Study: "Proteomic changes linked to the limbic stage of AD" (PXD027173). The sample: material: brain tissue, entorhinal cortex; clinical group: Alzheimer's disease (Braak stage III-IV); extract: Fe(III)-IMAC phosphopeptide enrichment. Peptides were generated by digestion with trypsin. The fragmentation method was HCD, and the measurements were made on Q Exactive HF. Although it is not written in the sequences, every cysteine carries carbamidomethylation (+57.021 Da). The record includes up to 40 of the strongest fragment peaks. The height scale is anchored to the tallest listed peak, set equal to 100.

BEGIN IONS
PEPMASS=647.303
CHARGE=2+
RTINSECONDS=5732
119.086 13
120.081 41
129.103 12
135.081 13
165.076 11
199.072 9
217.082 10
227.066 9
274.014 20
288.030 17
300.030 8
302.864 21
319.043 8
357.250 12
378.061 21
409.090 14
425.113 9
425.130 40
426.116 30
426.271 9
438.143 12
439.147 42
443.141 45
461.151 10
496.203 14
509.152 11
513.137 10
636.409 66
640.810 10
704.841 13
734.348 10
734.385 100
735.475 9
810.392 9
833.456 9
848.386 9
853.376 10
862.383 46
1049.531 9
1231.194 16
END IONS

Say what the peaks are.
357.250: y3 | 734.385: y6 | 833.456: y7 | 1049.531: y9 | 461.151: b4 | 129.103: y1-18 | 426.271: y4-98 | 636.409: y6-98 | 735.475: y7-98 | 227.066: b2-18 | 443.141: b4-18 | 217.082: a2

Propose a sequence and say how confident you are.
EDDTVPLS(+79.97)PLK
Confidence: 99%

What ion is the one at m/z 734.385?
The ion y6 accounts for m/z 734.385: the last 6 residues (PLSPLK), charge 1+.

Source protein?
Gamma-adducin (ADD3, Q9UEY8), residues 416 to 426.